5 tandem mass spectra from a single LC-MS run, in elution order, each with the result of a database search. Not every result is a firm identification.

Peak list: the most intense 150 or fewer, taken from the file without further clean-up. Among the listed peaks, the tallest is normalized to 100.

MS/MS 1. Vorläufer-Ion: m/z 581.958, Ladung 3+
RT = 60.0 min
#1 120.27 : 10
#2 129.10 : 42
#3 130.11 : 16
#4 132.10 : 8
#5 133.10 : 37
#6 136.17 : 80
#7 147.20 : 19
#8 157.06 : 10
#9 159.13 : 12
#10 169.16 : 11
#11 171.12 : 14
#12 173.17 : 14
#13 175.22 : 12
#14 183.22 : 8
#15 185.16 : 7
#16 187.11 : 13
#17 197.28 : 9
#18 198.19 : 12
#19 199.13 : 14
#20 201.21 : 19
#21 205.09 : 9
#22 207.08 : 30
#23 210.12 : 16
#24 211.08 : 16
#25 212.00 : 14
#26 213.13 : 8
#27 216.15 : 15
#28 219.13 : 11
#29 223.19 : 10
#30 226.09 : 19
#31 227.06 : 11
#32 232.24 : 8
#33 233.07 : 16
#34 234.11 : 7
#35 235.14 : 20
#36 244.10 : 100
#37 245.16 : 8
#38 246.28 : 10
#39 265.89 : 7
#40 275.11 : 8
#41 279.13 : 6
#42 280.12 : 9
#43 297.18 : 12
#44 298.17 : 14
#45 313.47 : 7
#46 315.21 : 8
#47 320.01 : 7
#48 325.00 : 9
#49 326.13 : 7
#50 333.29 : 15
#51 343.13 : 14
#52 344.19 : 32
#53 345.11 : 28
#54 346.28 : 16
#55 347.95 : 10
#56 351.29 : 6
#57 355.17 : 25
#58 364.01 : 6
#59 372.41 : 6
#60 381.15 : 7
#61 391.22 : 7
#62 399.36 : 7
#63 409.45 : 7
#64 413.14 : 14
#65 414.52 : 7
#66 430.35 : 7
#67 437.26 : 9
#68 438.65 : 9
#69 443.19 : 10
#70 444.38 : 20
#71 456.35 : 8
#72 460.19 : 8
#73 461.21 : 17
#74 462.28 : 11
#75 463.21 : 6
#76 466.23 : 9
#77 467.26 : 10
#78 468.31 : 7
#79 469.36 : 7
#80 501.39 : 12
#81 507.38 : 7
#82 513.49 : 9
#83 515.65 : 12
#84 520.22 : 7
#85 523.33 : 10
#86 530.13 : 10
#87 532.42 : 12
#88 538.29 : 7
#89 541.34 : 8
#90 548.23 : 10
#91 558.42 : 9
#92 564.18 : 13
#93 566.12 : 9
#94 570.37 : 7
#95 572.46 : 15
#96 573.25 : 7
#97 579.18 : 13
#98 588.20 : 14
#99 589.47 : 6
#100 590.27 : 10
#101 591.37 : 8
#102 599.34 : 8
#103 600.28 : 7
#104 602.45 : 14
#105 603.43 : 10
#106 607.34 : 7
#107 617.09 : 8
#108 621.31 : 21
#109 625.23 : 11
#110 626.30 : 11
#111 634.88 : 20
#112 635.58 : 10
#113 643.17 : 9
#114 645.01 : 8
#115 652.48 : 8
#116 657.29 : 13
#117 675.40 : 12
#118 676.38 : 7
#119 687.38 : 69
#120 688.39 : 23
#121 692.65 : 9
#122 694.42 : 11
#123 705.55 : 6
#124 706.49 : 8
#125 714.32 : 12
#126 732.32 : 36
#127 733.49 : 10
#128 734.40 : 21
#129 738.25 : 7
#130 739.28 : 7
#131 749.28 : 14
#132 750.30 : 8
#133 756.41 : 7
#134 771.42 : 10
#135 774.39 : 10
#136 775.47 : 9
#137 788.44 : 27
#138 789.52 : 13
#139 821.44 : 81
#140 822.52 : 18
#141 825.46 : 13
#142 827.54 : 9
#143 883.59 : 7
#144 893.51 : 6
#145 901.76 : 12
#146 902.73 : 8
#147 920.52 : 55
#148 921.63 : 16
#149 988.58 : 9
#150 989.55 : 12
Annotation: 147.20 is y(1), 333.29 is y(2), 461.21 is y(3), 590.27 is y(4), 687.38 is y(5), 344.19 is y(5)++, 788.44 is y(6), 988.58 is y(8), 235.14 is b(2), 756.41 is b(7), 706.49 is b(13)++, 129.10 is y(1)-H2O, 315.21 is y(2)-H2O, 771.42 is y(6)-NH3, 207.08 is a(2), 136.17 is imm(Y), 159.13 is imm(W), 688.39 is y(5) iso1, 789.52 is y(6) iso1
Matches: {"YAASSYLSLTPEQWK": 0.90}
Measured neutral mass: 1742.852 Da

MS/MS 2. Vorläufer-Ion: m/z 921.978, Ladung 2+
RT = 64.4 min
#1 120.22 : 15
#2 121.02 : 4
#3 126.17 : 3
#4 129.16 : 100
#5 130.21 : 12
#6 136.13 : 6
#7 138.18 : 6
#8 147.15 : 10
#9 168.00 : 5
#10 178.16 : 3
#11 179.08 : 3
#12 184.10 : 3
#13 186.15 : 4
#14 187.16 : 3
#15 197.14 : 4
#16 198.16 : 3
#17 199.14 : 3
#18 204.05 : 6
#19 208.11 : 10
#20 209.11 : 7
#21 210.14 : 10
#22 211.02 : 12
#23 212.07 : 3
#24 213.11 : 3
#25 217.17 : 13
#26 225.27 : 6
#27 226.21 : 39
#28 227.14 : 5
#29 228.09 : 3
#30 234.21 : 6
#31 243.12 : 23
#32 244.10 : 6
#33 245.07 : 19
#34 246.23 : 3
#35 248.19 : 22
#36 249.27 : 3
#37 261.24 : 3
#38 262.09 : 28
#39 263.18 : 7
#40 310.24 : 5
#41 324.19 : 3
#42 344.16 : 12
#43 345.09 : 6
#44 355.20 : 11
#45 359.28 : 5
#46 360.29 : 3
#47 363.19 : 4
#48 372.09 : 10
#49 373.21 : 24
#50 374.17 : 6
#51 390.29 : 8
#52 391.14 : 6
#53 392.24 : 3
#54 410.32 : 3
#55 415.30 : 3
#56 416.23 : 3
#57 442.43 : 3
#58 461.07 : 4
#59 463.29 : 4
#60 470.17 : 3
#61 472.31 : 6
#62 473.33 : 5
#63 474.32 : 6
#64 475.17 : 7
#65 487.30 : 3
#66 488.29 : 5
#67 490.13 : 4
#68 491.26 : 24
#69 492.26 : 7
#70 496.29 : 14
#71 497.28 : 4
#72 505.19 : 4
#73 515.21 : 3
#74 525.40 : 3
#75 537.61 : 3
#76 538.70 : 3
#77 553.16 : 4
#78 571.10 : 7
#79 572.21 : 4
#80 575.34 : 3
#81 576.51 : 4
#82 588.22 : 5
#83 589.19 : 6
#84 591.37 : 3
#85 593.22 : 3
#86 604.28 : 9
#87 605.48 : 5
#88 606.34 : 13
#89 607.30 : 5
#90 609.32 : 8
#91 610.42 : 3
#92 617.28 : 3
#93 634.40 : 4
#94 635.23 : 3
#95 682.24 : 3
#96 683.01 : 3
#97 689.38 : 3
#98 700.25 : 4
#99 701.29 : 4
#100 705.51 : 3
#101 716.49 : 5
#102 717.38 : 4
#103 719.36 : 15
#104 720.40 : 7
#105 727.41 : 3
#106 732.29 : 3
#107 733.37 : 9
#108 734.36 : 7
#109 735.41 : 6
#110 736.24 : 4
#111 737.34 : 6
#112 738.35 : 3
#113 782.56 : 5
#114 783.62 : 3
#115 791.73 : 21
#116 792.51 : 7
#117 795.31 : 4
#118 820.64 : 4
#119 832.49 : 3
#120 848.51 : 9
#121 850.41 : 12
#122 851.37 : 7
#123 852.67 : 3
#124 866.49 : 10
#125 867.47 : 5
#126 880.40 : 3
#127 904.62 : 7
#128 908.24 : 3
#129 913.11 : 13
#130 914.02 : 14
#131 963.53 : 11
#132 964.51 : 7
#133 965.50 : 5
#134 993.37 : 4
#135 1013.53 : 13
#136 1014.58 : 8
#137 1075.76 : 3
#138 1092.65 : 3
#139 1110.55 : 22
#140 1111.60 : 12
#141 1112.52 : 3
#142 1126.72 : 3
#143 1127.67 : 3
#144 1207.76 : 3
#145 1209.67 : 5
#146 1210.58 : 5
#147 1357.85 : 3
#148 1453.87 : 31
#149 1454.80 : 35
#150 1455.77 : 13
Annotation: nothing assigned
Matches: no peptide assigned
Measured neutral mass: 1841.941 Da

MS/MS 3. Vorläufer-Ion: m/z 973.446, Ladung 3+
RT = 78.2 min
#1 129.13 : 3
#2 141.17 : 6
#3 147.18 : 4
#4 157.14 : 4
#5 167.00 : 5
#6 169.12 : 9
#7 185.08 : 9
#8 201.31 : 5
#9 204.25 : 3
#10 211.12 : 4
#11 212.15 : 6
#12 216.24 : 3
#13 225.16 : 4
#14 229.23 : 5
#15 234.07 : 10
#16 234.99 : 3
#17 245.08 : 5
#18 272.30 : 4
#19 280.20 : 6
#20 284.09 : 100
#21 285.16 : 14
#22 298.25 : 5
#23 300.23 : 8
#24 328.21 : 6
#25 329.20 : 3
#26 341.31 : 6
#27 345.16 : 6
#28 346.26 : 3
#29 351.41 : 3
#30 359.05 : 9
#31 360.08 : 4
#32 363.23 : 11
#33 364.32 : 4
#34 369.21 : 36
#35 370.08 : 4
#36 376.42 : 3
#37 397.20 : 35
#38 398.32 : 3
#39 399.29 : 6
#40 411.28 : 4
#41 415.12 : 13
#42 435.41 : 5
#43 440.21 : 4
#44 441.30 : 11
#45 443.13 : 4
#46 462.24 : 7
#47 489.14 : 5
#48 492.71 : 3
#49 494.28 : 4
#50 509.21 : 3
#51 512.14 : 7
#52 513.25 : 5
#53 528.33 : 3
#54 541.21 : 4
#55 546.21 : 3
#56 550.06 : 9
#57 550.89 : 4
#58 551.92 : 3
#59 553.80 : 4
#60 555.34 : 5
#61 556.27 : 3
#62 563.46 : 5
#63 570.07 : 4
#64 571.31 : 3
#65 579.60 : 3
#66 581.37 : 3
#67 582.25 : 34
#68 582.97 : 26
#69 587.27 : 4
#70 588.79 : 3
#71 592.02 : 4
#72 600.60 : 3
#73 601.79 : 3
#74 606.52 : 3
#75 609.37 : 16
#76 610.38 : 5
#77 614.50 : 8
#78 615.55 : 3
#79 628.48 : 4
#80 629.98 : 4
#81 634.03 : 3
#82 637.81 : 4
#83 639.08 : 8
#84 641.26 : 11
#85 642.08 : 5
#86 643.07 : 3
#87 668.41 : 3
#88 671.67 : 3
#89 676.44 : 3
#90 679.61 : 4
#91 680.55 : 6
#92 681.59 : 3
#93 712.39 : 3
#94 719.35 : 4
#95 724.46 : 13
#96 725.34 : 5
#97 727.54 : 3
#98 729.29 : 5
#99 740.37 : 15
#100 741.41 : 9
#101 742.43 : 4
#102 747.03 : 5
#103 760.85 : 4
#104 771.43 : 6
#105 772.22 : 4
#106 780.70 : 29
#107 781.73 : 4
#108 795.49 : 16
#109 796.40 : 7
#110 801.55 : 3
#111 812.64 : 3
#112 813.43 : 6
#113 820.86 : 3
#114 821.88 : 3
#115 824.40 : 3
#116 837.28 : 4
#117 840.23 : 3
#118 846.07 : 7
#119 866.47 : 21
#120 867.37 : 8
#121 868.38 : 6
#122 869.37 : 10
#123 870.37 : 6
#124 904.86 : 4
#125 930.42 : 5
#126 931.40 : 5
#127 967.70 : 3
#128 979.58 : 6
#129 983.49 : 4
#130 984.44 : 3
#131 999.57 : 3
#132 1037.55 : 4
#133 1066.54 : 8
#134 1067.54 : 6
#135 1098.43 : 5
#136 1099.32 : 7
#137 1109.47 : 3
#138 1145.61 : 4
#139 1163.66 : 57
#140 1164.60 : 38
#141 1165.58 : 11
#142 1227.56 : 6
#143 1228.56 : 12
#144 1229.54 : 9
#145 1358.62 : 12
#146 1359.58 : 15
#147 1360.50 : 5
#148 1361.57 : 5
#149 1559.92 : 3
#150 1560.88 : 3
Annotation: 147.18 is y(1), 494.28 is y(4), 1066.54 is y(9), 1359.58 is y(23)++, 298.25 is b(3), 411.28 is b(4), 1163.66 is b(20)++, 1067.54 is y(9) iso1
Matches: {"ISPLHSSDFC[Carbamidomethyl]PTNC[Carbamidomethyl]HVNVMEVSYPK": 0.90}
Measured neutral mass: 2917.316 Da

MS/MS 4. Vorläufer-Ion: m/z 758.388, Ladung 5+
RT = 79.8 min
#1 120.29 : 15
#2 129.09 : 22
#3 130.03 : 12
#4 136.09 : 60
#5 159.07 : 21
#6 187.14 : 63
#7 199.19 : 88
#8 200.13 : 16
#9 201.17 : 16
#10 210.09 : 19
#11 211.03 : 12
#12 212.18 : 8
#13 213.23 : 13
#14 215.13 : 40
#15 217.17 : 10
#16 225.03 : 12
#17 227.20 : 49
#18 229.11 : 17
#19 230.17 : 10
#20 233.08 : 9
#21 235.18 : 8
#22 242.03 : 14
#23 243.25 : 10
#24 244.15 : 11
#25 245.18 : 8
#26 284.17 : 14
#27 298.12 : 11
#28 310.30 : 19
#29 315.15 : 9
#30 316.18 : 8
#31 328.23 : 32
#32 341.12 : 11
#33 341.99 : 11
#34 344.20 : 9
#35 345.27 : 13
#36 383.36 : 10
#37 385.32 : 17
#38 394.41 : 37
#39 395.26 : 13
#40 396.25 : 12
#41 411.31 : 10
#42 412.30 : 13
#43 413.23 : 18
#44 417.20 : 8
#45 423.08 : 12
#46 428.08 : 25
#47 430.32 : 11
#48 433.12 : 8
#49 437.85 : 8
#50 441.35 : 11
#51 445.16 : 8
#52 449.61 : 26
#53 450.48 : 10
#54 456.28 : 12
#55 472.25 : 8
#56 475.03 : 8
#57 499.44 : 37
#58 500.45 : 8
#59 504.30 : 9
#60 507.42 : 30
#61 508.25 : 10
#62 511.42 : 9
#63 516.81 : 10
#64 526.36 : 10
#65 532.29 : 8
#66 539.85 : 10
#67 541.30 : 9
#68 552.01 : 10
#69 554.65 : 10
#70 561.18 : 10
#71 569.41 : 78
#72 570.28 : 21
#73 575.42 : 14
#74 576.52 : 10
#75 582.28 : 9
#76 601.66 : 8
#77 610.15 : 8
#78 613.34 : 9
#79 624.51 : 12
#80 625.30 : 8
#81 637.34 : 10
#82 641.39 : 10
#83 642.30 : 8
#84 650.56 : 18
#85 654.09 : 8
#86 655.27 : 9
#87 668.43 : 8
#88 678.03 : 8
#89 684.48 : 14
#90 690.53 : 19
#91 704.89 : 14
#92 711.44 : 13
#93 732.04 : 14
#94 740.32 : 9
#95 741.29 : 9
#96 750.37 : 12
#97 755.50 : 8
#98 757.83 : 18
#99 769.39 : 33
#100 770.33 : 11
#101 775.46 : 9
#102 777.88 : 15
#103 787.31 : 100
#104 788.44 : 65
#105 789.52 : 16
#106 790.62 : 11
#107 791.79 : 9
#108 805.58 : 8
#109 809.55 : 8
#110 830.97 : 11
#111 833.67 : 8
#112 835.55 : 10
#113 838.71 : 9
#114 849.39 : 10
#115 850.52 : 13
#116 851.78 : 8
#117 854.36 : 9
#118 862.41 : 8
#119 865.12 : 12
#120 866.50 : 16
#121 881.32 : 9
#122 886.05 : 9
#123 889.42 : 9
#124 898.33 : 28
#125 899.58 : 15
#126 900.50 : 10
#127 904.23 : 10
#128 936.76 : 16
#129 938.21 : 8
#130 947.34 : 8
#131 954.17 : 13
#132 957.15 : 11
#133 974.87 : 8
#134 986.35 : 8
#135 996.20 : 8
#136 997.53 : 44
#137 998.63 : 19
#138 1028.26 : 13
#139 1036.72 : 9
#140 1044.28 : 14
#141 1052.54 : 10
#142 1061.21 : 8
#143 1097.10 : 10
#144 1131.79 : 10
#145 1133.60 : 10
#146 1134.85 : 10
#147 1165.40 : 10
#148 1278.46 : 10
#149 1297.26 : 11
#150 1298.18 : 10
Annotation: 284.17 is y(2), 341.12 is y(3), 428.08 is y(4), 575.42 is y(5), 787.31 is y(7), 394.41 is y(7)++, 1297.26 is y(22)++, 227.20 is b(2), 328.23 is b(3), 441.35 is b(4), 769.39 is y(7)-H2O, 850.52 is b(7)-H2O, 199.19 is a(2), 136.09 is imm(Y), 159.07 is imm(W), 770.33 is y(7)-H2O iso1, 788.44 is y(7) iso1
Matches: {"ILTILQWLTLPDHERPSVYAFYSEQPDFSGHK": 0.90}
Measured neutral mass: 3786.904 Da

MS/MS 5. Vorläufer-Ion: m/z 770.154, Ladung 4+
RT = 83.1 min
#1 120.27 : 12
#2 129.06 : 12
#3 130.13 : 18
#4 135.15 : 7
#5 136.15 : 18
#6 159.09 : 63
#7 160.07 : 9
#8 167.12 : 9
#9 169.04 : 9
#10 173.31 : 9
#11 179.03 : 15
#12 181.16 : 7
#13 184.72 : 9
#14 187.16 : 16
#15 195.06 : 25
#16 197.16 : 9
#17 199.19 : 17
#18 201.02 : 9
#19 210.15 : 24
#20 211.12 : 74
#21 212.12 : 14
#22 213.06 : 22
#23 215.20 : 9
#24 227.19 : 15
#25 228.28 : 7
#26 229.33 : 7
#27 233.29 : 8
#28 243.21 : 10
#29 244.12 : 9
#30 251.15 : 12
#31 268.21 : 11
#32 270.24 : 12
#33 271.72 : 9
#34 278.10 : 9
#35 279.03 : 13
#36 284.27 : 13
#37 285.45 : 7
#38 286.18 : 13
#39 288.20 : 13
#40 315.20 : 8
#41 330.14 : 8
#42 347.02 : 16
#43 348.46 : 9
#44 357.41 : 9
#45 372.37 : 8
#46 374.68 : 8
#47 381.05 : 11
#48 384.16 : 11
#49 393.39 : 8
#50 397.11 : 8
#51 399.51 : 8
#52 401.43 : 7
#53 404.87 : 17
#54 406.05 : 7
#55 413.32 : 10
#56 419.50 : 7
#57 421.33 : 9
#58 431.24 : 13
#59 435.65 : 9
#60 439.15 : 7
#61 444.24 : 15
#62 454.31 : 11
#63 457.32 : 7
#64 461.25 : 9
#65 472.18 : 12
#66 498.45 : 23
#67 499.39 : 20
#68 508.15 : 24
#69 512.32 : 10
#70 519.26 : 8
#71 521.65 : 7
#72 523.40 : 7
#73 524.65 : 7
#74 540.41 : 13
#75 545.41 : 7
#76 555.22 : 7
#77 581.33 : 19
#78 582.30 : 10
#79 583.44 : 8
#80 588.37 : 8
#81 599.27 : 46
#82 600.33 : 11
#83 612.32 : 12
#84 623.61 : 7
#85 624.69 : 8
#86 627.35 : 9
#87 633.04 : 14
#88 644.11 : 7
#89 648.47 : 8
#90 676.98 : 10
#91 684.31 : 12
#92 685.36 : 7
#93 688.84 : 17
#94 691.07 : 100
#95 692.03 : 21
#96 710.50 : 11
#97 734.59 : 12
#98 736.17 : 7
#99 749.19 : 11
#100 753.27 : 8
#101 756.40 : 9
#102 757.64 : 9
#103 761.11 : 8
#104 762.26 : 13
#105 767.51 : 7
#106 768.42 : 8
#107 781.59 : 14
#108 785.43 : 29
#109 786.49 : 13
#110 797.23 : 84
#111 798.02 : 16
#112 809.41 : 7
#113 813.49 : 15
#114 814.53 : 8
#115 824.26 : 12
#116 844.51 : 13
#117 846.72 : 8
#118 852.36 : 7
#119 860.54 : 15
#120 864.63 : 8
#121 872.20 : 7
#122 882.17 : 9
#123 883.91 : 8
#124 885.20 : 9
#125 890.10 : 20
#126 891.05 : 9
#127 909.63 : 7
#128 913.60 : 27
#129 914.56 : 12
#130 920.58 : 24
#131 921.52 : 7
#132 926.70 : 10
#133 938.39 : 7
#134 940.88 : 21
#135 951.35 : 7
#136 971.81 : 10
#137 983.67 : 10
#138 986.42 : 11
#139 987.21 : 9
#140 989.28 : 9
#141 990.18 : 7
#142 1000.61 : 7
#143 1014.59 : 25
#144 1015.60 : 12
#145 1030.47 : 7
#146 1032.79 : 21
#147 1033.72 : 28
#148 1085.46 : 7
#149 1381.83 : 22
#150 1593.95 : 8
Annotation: 288.20 is y(2), 710.50 is y(5), 920.58 is y(7), 691.07 is y(11)++, 797.23 is y(13)++, 890.10 is y(14)++, 940.88 is y(15)++, 1032.79 is y(17)++, 270.24 is b(2), 498.45 is b(4), 599.27 is b(5), 785.43 is b(6), 393.39 is b(6)++, 913.60 is b(7), 457.32 is b(7)++, 1014.59 is b(8), 581.33 is b(5)-H2O, 767.51 is b(6)-H2O, 129.06 is a(1), 120.27 is imm(F), 159.09 is imm(W), 600.33 is b(5) iso1, 786.49 is b(6) iso1, 914.56 is b(7) iso1, 921.52 is y(7) iso1, 1015.60 is b(8) iso1
Matches: {"RLEVTWQTPSTWPDPESFPLKFFLR": 0.99}
Measured neutral mass: 3076.587 Da

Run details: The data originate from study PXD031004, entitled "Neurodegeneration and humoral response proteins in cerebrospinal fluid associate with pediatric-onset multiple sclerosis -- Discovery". The analysed material came from Homo sapiens. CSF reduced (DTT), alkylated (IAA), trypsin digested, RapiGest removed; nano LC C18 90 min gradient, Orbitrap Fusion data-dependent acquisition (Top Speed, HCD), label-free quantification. Sample details: material: cerebrospinal fluid; time: first demyelinating attack. Protease for the digest: trypsin. The mass spectrometer was Orbitrap Fusion. Fragment m/z values are accurate only to about 0.5.